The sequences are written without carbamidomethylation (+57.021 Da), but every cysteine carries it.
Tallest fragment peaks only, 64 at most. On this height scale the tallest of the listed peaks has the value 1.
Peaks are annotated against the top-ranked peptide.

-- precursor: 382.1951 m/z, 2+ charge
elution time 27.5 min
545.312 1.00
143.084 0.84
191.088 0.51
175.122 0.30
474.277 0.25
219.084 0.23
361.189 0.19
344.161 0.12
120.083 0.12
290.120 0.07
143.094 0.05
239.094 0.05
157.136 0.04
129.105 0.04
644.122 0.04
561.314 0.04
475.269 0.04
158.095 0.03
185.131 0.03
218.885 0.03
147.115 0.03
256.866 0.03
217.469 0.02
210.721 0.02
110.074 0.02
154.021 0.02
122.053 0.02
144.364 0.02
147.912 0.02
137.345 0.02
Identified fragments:
* 175.122 = y1 +R
* 361.189 = y3 +AD
* 474.277 = y4 +L
* 545.312 = y5 +A
* 219.084 = b2 +SM
* 290.120 = b3 +A
* 158.095 = y1-NH3
* 344.161 = y3-NH3
* 191.088 = a2
* 157.136 = internal AL-CO
* 185.131 = internal AL
Interpretation: SMALADR
Conf.: 90%
Elemental formula: C30H54N10O11S; Cleavages seen: 4 of 6; Protein: ATP-dependent RNA helicase DDX55 (DDX55, Q8NHQ9); Location: 409-415; Taxon: Homo sapiens

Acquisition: The sample was obtained from Homo sapiens. Digestion of the proteins employed trypsin. Fragmentation technique: HCD.